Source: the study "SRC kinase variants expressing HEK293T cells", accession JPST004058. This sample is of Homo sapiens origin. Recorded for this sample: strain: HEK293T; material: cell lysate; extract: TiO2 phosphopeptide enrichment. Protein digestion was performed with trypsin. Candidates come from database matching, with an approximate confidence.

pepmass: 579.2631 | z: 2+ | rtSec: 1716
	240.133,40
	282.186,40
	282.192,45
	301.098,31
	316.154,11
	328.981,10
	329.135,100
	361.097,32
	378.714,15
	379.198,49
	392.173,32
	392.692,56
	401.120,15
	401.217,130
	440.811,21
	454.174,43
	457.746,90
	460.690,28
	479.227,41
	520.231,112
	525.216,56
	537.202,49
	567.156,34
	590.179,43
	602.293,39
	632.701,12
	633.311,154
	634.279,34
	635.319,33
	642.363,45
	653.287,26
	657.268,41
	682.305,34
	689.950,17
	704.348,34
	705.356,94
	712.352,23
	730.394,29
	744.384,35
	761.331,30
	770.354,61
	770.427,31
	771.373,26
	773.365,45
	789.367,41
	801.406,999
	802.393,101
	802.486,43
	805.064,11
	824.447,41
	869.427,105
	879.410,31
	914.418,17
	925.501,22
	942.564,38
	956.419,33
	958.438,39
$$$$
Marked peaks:
392.17	y3
520.23	y4
633.31	y5
704.35	y6
801.41	y7
457.75	y8^2+
454.17	b3
525.22	b4
392.69	y7-NH3^2+
Sequences that fit:
1. Y(+79.97)LPALQGC(+57.02)R: 99%
Modified residues: phosphorylation on Y1 and carbamidomethylation on C8 | Chemical formula: C47H77N14O16PS | Precursor error: +1.4 ppm | Intensity explained: 45% | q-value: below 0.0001 | Residues whose order the peaks leave open: G7-R9